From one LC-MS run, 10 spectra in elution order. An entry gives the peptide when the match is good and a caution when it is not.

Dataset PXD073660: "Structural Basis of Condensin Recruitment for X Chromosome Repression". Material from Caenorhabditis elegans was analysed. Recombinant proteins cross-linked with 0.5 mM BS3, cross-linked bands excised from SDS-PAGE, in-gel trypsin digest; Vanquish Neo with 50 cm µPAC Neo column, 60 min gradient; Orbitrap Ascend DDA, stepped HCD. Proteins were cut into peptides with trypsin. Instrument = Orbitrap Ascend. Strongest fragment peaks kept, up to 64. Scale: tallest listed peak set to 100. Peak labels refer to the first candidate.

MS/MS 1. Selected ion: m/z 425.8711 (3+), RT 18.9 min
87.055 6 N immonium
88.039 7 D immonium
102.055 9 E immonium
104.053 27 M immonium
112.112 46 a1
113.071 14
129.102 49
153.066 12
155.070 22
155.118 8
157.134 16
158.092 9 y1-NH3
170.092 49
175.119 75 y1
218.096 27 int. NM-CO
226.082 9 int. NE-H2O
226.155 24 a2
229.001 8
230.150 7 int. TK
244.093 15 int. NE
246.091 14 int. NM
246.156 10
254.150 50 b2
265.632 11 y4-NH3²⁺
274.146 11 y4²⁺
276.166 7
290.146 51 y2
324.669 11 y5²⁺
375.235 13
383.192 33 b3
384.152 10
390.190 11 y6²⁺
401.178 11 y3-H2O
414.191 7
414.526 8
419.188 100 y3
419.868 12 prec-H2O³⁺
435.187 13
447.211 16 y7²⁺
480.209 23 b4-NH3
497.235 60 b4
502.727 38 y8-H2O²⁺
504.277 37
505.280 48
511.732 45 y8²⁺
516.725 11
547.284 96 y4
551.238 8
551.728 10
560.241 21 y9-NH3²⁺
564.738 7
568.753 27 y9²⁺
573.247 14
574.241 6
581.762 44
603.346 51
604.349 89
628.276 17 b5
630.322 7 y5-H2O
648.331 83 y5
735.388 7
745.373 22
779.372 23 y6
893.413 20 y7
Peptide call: [Delta:H(2)C(2)]-INENMTKEDR [90%]
Mods: an acetaldehyde adduct on the N-terminus; Bond coverage: 9 of 9; Organism: Caenorhabditis elegans

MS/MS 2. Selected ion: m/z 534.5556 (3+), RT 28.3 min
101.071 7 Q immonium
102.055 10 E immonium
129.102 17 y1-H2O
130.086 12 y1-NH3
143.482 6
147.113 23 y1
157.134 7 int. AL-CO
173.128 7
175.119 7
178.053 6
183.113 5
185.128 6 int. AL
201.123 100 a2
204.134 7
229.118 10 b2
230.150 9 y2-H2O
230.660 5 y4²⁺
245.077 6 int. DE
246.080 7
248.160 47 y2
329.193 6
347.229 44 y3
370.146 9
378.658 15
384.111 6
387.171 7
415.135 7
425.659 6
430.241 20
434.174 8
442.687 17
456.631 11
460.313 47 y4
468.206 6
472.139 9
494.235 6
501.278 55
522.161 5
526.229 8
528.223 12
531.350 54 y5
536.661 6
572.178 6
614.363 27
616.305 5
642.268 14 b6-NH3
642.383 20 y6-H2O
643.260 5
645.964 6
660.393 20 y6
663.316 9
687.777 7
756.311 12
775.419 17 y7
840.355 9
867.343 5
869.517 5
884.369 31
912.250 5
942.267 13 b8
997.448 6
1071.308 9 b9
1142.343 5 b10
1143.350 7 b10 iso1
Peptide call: DIQSQSDDEALVTK with an iron(III) ion in place of three protons (+52.911 Da); the site is not settled [90%]
Organism: Caenorhabditis elegans

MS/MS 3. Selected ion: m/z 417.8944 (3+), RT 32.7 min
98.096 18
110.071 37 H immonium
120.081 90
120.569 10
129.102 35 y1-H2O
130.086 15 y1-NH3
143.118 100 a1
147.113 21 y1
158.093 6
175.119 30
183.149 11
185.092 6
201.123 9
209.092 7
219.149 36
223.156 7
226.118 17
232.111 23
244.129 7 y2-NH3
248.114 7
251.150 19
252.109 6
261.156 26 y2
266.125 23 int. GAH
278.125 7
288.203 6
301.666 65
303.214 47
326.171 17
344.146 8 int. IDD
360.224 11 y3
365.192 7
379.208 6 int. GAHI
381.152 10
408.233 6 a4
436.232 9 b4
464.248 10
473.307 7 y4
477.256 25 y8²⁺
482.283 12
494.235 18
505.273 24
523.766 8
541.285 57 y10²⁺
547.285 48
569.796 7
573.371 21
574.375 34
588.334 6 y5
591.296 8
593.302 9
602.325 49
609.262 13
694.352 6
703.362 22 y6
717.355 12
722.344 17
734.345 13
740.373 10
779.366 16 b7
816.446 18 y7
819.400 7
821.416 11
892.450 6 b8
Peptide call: [Carbamidomethyl]-IGAHIDDIVNK [60%] / IGAH[Carbamidomethyl]IDDIVNK [5%]
Localization is not certain.

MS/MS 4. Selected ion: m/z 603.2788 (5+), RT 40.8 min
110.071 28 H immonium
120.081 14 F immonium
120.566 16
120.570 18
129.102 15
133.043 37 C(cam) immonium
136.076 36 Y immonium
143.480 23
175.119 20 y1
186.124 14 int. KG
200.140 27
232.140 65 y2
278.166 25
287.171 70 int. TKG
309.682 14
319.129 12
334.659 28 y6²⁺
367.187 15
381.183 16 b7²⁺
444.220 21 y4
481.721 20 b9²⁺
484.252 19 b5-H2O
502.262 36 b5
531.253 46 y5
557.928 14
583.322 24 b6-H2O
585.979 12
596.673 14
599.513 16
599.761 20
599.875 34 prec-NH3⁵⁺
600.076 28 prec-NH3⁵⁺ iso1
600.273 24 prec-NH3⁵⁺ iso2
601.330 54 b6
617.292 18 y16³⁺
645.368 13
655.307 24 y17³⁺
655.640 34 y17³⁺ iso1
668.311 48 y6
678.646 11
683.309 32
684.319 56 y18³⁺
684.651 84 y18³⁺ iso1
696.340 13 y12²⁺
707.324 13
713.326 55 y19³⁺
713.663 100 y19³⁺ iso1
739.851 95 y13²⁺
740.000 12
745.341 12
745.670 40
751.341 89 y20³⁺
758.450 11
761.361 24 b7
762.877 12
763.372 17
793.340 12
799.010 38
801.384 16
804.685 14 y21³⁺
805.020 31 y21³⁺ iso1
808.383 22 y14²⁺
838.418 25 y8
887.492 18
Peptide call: [Carbamidomethyl]-ATKGSVC[Carbamidomethyl]NSSNSFHSLNYYGIHSPDGR [65%] / ATK[Carbamidomethyl]GSVC[Carbamidomethyl]NSSNSFHSLNYYGIHSPDGR [10%]
Localization is not certain.

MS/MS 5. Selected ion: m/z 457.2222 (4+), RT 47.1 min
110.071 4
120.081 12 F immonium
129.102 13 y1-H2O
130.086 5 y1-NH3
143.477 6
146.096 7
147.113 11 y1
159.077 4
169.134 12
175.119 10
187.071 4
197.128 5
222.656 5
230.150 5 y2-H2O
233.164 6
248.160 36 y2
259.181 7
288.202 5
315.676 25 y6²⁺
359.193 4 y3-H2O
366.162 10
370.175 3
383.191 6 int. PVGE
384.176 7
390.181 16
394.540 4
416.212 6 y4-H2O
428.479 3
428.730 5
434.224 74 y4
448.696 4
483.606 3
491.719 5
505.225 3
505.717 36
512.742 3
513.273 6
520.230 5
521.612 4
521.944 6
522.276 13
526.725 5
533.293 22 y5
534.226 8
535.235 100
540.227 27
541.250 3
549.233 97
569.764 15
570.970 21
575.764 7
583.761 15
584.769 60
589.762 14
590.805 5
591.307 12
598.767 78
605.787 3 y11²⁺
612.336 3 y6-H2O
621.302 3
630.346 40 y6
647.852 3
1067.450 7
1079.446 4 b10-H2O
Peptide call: SGQFPVIENSVPVGETK with a calcium ion in place of two protons (+37.947 Da) (unlocalised) [40%]

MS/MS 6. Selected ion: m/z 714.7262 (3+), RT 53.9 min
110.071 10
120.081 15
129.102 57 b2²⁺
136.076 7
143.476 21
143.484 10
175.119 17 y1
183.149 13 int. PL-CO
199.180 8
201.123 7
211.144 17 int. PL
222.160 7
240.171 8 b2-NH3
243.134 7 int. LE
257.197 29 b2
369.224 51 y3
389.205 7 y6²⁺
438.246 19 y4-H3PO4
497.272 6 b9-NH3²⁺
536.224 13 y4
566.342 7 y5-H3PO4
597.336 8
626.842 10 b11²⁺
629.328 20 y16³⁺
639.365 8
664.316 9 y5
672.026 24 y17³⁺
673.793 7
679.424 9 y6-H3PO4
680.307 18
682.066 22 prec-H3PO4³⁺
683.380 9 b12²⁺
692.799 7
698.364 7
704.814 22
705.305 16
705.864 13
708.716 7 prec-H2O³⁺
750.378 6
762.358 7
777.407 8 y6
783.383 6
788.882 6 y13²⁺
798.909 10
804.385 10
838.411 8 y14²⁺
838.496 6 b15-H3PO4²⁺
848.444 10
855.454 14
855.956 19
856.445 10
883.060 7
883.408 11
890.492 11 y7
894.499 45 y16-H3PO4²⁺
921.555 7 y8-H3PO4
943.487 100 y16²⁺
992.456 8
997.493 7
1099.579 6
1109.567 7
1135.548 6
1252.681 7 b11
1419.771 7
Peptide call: KKPLVEEDALEILKS[Phospho]PPR [99%]
Mods: phosphorylation on S15; Bond coverage: 10 of 17; Organism: Caenorhabditis elegans

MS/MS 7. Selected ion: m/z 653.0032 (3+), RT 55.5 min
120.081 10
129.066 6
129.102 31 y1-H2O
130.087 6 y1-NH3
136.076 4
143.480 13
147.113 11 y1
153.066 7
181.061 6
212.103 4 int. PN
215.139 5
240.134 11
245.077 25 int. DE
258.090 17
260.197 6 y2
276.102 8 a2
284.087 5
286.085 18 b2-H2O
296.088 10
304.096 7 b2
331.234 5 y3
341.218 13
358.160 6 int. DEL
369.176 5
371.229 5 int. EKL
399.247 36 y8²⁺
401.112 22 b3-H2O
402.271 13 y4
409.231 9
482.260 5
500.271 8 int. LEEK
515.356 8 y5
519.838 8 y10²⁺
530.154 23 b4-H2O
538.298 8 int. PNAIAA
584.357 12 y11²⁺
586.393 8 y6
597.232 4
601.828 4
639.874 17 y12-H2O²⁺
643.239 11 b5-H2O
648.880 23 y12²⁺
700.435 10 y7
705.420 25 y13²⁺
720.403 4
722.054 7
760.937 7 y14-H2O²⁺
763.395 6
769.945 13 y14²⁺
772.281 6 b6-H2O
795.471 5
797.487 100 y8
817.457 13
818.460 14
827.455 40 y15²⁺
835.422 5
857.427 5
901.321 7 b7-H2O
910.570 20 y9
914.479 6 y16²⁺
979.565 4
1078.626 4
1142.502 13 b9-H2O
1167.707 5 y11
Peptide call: EC[Propionamide]DELEEKLPNAIAALK [90%]
Mods: propionamide on C2; Bond coverage: 16 of 16; Organism: Caenorhabditis elegans

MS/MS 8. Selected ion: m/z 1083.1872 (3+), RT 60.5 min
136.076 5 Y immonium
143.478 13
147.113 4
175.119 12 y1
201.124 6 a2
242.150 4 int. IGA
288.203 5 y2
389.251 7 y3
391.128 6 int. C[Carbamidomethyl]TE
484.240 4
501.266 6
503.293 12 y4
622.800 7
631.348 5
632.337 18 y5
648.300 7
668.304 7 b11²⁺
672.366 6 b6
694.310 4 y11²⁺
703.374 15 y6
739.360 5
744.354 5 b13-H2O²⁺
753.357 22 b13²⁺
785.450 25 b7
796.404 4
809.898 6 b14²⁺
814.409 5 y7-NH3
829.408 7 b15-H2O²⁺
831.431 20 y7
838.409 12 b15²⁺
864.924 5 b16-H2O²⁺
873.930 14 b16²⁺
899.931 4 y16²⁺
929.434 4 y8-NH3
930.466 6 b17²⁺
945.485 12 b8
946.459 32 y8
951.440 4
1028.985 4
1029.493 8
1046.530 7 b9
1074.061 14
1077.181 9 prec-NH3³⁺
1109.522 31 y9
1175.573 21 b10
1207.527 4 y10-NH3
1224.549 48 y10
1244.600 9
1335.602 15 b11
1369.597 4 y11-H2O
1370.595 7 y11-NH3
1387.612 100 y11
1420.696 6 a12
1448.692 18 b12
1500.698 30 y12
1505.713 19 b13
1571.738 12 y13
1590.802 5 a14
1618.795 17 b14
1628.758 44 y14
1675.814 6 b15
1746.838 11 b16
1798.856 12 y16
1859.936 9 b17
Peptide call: DLSTRVLC[Carbamidomethyl]TEC[Carbamidomethyl]IGIGAIYDYDQAENTLR with an M+1 precursor [99%]
Mods: carbamidomethylation on C8 and carbamidomethylation on C11; Bond coverage: 22 of 27; Organism: Caenorhabditis elegans

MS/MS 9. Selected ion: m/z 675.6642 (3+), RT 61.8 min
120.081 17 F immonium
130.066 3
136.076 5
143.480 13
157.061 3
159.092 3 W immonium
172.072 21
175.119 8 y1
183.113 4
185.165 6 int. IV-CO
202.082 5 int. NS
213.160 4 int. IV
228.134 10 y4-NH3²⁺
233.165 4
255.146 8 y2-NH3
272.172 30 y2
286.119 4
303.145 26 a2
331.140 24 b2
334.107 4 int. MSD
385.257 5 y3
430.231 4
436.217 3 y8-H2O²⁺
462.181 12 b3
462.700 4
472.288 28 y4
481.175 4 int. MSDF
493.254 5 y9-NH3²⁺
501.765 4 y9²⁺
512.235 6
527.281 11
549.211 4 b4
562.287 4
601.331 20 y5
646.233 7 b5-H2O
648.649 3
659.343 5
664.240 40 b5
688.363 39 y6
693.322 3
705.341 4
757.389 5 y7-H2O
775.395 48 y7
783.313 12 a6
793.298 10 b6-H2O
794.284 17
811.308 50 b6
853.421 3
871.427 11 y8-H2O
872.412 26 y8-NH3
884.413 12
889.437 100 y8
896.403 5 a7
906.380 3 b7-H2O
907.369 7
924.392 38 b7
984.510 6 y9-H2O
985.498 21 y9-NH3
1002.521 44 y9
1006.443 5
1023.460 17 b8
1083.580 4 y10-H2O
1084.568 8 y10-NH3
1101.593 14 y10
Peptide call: [Carbamidomethyl]-SWMSDFIVLNSSESLPR [75%]

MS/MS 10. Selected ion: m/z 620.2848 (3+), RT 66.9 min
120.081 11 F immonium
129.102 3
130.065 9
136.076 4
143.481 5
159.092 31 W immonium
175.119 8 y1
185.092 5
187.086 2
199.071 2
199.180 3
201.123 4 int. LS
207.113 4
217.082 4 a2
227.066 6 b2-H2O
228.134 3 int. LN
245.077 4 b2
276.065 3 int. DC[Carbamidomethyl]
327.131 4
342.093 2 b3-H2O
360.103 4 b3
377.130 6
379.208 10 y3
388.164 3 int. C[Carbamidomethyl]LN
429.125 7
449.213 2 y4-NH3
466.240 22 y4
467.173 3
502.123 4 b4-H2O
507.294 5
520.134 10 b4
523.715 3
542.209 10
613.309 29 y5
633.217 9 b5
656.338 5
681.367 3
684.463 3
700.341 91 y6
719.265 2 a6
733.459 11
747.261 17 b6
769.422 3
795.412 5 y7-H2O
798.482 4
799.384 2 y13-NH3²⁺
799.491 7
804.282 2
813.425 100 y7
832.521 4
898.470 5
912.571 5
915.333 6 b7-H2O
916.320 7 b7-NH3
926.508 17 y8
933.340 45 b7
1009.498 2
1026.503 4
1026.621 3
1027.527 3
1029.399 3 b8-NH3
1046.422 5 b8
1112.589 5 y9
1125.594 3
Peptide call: [Acetyl]-DSDC[Carbamidomethyl]LNWLLSFSGFR [80%]